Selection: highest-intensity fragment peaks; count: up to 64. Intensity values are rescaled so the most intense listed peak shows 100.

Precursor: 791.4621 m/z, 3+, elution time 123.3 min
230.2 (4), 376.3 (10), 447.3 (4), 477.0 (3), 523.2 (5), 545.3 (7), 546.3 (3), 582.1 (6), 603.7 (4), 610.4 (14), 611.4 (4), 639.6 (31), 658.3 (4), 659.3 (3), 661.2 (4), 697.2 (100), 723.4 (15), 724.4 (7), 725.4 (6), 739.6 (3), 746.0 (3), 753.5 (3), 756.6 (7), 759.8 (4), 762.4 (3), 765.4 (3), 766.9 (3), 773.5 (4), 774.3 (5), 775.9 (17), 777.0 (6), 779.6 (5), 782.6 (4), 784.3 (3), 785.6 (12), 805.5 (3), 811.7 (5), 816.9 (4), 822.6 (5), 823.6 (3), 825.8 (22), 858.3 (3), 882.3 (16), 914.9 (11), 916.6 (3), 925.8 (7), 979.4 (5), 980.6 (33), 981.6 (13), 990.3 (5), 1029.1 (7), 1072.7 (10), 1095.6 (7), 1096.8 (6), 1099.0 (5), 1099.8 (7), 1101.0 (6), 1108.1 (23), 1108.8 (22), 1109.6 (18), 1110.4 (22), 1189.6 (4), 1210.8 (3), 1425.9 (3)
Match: [+229.1629]-SVELFK[+229.1629]DDGTVISFK[+229.1629]
Conf.: confident
Modified residues: a TMT 6/10/11-plex tag on the N-terminus, a TMT 6/10/11-plex tag on K6 and a TMT 6/10/11-plex tag on K15
Molecular formula: C101[13C]12H181N20[15N]3O31
Calculated mass: 2371.3607 Da
Error: +1.6 ppm
Explained intensity: 57%
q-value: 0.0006
Precursor neutral mass: 2371.364 Da
Termini: one end was not made by the enzyme
Order not fixed by the main ion series: S1-E3, F5-D7, G9-T10
What each peak is: 376.3 [y1], 545.3 [b3], 546.3 [b3 M+1], 610.4 [y3], 611.4 [y3 M+1], 639.6 [b7^2], 658.3 [b4], 697.2 [b8^2], 723.4 [y4], 724.4 [y4 M+1], 766.9 [b10-H2O^2], 775.9 [b10^2], 785.6 [prec-H2O^3], 822.6 [y5], 823.6 [y5 M+1], 825.8 [b11^2], 882.3 [b12^2], 914.9 [y12^2], 925.8 [b13^2], 980.6 [y7], 981.6 [y7 M+1], 1095.6 [y8]

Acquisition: The material is from Paratrimastix pyriformis. Recorded for this sample: material: cells; tmt channels: differential centrifugation subcellular fractions (LOPIT). The peptides come from proteins digested with trypsin. The instrument was Orbitrap Fusion, and the fragmentation method was CID. MS2 resolution: low (0.5 m/z tolerance).